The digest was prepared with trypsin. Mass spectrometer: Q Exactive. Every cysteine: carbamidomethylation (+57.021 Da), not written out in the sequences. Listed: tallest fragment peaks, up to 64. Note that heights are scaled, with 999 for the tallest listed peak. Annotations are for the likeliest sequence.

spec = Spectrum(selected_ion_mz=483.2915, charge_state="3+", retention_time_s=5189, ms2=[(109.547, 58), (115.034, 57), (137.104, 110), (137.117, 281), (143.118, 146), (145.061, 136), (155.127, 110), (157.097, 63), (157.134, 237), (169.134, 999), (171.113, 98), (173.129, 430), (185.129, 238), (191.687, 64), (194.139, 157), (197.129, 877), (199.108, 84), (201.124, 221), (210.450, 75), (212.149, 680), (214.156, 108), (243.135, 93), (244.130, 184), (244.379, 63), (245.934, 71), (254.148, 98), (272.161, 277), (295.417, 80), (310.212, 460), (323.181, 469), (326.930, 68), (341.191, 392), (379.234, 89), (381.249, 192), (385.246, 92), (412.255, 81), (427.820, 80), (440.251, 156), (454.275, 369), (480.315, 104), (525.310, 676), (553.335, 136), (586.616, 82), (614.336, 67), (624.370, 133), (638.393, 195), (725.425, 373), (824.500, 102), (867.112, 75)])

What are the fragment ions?
y1 155.127, y2 212.149, y3 341.191, y4 454.275, y5 525.310, y6 638.393, y7 725.425, y8 824.500, b2 145.061, b3 244.130, b5 440.251, b6 553.335, b7 624.370, y1-H2O 137.117, y2-H2O 194.139, y3-H2O 323.181, a5 412.255, int(GVP) 254.148, int(SLA) 272.161, int(PVL) 310.212, int(PVLA) 381.249, int(SLAL) 385.246, int(PVLAV) 480.315

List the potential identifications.
SGVPVLAVSLALEGK(+8)
Estimated confidence: high, 99%
Competing matches: none found

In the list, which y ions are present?
y1, y2, y3, y4, y5, y6, y7 and y8.

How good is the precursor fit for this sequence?
The m/z calculates to 483.2919, so the error is -0.7 ppm.

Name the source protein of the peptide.
Programmed cell death protein 4 (PDCD4, Q53EL6), residues 198 to 212.